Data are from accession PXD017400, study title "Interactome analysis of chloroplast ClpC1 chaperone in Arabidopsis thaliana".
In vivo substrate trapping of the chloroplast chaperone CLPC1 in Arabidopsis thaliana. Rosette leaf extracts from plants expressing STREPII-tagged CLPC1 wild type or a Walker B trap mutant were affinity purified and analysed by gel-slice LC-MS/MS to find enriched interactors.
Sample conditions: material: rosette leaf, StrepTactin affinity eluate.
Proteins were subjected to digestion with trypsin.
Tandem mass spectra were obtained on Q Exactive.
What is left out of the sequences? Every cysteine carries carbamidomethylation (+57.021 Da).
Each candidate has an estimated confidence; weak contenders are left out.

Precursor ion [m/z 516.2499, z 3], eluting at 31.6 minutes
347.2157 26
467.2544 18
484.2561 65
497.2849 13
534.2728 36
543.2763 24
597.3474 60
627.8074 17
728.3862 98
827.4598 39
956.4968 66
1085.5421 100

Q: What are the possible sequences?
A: STSWEEVMLHTAR (confidence 0.99)

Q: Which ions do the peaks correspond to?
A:
484.2561	y(4)
534.2728	y(9)-18^2
543.2763	y(9)^2
597.3474	y(5)
627.8074	y(10)-17^2
728.3862	y(6)
827.4598	y(7)
956.4968	y(8)
1085.5421	y(9)

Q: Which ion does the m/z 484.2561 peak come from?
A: Ion: y(4). m/z: 484.2561. Corresponds to the last 4 residues (HTAR), charge 1+.

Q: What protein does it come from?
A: (thale cress) hypothetical protein (AT9943_LOCUS7348, A0A7G2E814), residues 88 to 100 (not unique: other genes encoding it, 5).